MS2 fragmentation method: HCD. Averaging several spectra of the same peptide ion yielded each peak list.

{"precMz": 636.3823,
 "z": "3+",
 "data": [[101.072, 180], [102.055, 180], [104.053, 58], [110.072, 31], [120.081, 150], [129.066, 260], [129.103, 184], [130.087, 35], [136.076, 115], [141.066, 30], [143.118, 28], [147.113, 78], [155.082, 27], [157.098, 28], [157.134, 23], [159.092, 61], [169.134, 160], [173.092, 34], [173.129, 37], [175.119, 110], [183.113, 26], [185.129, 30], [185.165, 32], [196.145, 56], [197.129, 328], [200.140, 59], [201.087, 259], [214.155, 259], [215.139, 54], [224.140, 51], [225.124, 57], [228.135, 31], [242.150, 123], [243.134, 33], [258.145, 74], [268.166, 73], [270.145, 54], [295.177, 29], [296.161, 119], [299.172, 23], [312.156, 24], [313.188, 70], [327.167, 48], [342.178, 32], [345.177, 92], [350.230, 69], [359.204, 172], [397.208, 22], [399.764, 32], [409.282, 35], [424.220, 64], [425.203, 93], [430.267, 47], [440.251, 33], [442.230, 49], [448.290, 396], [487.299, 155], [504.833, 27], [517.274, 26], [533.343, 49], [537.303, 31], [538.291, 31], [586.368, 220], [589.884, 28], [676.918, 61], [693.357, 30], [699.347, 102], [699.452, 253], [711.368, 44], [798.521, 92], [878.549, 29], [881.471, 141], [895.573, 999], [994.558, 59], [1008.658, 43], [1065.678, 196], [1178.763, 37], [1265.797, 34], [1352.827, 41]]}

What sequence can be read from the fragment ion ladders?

Neutral mass 1906.125 Da (precursor m/z 636.3823, 3+).

y series, read from the C-terminus, starting from water plus a proton (19.018):
y1 175.119: +156.101 = R
y3 359.204: +184.085 = a gap that may be P + S (this step gives no order)
y4 487.299: +128.095 = K
y5 586.368: +99.069 = V
y6 699.452: +113.084 = L/I
y7 798.521: +99.069 = V
y8 895.573: +97.052 = P
y9 1008.658: +113.085 = L/I
y10 1065.678: +57.020 = G
y11 1178.763: +113.085 = L/I
y12 1265.797: +87.034 = S
y13 1352.827: +87.030 = S
MH+ exceeds the last y ion by 554.31, corresponding to an open gap

b ladder (N-terminus first), start = proton (1.007):
b2 242.150: +241.143 = a gap that may be L/I + Q (this step gives no order)
b3 313.188: +71.038 = A
b4 442.230: +129.042 = E

The complement of y 1352.827 lies 113.08 from b 442.230: L/I

From these steps alone: [gap 241.143]AELSSLGLPVLVK[gap 184.085]R. Leu and Ile weigh the same, so both are written L.

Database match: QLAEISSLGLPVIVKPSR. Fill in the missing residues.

The gap of 241.143 is QL, calculated 241.143.
The gap of 184.085 is PS, calculated 184.085.
The whole peptide comes to 1906.125 Da, against 1906.125 measured.

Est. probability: 0.99
Peak assignments: 175.12 is y1 | 359.20 is y3 | 487.30 is y4 | 586.37 is y5 | 699.45 is y6 | 350.23 is y6(2+) | 798.52 is y7 | 399.76 is y7(2+) | 895.57 is y8 | 448.29 is y8(2+) | 1008.66 is y9 | 504.83 is y9(2+) | 1065.68 is y10 | 533.34 is y10(2+) | 1178.76 is y11 | 589.88 is y11(2+) | 1265.80 is y12 | 1352.83 is y13 | 676.92 is y13(2+) | 242.15 is b2 | 313.19 is b3 | 442.23 is b4 | 342.18 is y3-NH3 | 878.55 is y8-NH3 | 224.14 is b2-H2O | 225.12 is b2-NH3 | 295.18 is b3-H2O | 296.16 is b3-NH3 | 424.22 is b4-H2O | 425.20 is b4-NH3 | 537.30 is b5-H2O | 538.29 is b5-NH3 | 711.37 is b7-H2O | 881.47 is b9-H2O | 994.56 is b10-H2O | 101.07 is a1 | 214.16 is a2 | 157.13 is LA-CO internal | 169.13 is PV-CO internal | 173.09 is AE-CO internal | 185.13 is LA internal | 197.13 is PV internal | 201.09 is AE internal | 215.14 is EI-CO internal | 243.13 is EI internal | 258.15 is SLG internal | 268.17 is GLP internal | 345.18 is SSLG internal | 409.28 is PVIV internal | 102.06 is imm. E